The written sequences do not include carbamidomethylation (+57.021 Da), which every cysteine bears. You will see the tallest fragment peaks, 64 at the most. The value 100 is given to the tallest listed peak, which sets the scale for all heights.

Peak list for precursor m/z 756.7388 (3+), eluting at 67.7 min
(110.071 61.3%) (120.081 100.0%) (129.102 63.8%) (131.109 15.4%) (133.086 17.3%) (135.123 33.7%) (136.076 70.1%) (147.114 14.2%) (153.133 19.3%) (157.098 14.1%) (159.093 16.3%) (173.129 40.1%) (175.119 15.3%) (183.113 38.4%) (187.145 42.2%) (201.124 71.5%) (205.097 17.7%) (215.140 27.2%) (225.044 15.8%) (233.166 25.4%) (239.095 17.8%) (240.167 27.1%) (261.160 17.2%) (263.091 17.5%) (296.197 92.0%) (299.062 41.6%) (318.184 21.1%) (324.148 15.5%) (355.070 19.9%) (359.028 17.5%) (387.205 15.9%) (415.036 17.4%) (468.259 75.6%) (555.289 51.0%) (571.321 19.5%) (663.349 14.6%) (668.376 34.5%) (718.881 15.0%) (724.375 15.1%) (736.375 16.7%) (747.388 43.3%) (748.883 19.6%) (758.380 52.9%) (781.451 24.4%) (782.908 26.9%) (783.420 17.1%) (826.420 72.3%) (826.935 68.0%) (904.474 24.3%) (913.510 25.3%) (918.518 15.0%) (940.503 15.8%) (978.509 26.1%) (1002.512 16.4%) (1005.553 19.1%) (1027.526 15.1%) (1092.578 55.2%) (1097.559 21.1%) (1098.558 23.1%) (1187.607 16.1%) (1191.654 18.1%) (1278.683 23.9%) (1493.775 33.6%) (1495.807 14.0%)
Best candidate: VTIFGVSAGGTSVSSHILSPMSK(+6) (confidence 99%)
Formula: C93[13C]6H164N26O32S | Precursor mass error: +0.8 ppm | Explained intensity: 64% | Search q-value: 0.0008 | Order not fixed by the main ion series: V1-T2, I3-F4, G5-V6, G10-T11, P20-M21
Fragment matches: 110.07 (immonium H), 120.08 (immonium F), 129.10 (int GV-CO), 135.12 (y1-H2O), 153.13 (y1), 157.10 (int GV), 173.13 (a2), 183.11 (b2-H2O), 187.15 (int TI-CO), 201.12 (b2), 205.10 (int FG), 215.14 (int TI), 233.17 (int IF-CO), 240.17 (y2), 261.16 (int IF), 296.20 (b3-H2O), 318.18 (int IFG), 468.26 (y4), 555.29 (y5), 668.38 (y6), 718.88 (y14 2+), 747.39 (y15 2+), 781.45 (y7), 782.91 (y16 2+), 826.42 (y17 2+), 904.47 (y19 2+), 918.52 (y8), 940.50 (b20-H2O 2+), 1005.55 (y9), 1092.58 (y10), 1191.65 (y11), 1278.68 (y12), 1493.78 (y15)

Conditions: Sample from Mus musculus. The study asks how the mitochondrial enzyme ACSF3 drives daily rhythms of protein lysine malonylation and hepatic metabolism. Livers from control shRNA and Acsf3 knockdown mice were collected around the clock, spiked with a common heavy SILAC liver reference, and malonylated peptides were enriched and quantified. Sample details: material: liver; genotype: Acsf3 knockdown (sh-Acsf3); time: 21 hour; extract: anti-malonyl-lysine antibody enrichment; spike-in: heavy SILAC liver reference mix. Digest: trypsin. Fragment spectra were generated by HCD and measured on Orbitrap Exploris 480.